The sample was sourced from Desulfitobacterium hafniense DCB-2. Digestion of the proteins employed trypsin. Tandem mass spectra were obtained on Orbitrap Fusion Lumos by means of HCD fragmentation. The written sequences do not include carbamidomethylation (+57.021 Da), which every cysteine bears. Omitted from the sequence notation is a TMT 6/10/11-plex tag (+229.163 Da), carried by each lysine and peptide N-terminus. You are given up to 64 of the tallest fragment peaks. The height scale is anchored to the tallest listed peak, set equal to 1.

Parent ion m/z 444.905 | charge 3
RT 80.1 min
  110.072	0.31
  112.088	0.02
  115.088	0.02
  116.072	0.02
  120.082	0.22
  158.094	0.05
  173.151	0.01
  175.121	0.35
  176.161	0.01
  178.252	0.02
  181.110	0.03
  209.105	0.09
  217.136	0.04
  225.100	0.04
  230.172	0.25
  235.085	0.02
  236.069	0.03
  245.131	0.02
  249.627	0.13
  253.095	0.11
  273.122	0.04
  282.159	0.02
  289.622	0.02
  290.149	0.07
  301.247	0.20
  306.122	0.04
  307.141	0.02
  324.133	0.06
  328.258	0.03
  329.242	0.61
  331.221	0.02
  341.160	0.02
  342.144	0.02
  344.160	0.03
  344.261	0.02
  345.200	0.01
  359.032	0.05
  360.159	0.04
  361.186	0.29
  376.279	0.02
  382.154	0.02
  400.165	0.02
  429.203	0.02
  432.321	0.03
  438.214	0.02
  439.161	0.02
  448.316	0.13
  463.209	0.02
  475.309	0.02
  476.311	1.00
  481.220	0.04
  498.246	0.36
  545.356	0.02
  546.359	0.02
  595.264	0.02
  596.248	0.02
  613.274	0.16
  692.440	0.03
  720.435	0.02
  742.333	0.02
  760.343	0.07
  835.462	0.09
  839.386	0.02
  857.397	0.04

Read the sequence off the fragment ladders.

Taking the precursor at m/z 444.905 with its charge of 3+, we get a neutral mass of 1331.693 Da.

Stepping through the y ions from the C-terminus, beginning from water plus a proton (19.018):
y1 175.121: +156.103 = R
y2 290.149: +115.028 = D
y3 361.186: +71.037 = A
y4 498.246: +137.060 = H
y5 613.274: +115.028 = D
y6 760.343: +147.069 = F
y7 857.397: +97.054 = P
From the end of the y ladder to the whole peptide (MH+): 475.30 = a gap consistent with F + V, after taking off the terminal +229.16

b series from the N-terminal end, starting value H+ (1.007):
b1 329.242: +328.235 = V with the terminal +229.16
b2 476.311: +147.069 = F
b4 720.435: +244.124 = a gap consistent with F + P, or L/I + M
b5 835.462: +115.027 = D

The assignment is VFPFDHADR, and calculation gives its mass as 1331.683 Da.

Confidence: 99%
Fragment annotation:
110.072 → imm. H
112.088 → imm. R-NH3
120.082 → imm. F
158.094 → y1-NH3
175.121 → y1
181.110 → internal-HA-CO
209.105 → internal-HA
217.136 → internal-FP-CO
225.100 → internal-DH-CO
230.172 → whole tag
245.131 → internal-FP
249.627 → y4++
253.095 → internal-DH
273.122 → y2-NH3
290.149 → y2
301.247 → a1
307.141 → y5++
324.133 → internal-DHA
329.242 → b1
344.160 → y3-NH3
360.159 → internal-PFD
361.186 → y3
400.165 → internal-FDH
429.203 → y7++
439.161 → internal-DHAD
448.316 → a2
476.311 → b2
481.220 → y4-NH3
498.246 → y4
595.264 → y5-H2O
596.248 → y5-NH3
613.274 → y5
692.440 → a4
720.435 → b4
742.333 → y6-H2O
760.343 → y6
835.462 → b5
839.386 → y7-H2O
857.397 → y7